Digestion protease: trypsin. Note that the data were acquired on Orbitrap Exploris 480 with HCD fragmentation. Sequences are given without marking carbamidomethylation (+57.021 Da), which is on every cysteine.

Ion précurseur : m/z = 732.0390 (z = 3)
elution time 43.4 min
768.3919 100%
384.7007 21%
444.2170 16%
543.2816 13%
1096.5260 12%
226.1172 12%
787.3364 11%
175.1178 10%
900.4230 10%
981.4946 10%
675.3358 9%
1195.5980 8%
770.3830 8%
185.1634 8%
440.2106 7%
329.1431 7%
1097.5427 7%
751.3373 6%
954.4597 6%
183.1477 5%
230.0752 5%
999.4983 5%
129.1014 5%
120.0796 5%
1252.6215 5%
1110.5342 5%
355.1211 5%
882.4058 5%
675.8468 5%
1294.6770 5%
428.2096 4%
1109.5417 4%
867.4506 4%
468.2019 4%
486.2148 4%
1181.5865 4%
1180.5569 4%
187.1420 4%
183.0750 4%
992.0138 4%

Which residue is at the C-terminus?
That is arginine (R).

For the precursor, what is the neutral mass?
2193.095 Da, calculated as (m/z − 1.00728) × 3.

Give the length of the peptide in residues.
Peptide length = 21 residues.

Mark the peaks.
y1 +R 175.12, y4 +GPD 444.22, y5 +V 543.28, y7 +PQ 768.39, y7^2 384.70, y8 +V 867.45, y9 +N 981.49, y10 +D 1096.53, y11 +V 1195.60, y12 +V 1294.68, b5 486.21, b8 +DSV 787.34, b9 +I 900.42, b10 +V 999.50, b2-H2O 183.08, b4-H2O 355.12, b5-H2O 468.20, b9-H2O 882.41, parent^2 1097.54, int PQ 226.12, int DN 230.08, int VDN 329.14, int VVDN 428.21

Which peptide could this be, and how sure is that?
EADGIDSVIVVDNVPQVGPDR, probability 99%

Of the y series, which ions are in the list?
y1, y4, y5, y7, y8, y9, y10, y11 and y12.

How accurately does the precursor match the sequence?
Error in ppm: +1.7 (calculated m/z 732.0377).

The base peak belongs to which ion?
The signal at m/z 768.3919 is annotated y7: the last 7 residues (PQVGPDR), charge 1+.

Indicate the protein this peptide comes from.
Eukaryotic translation initiation factor 3 subunit B (EIF3B, P55884), residues 179 to 199.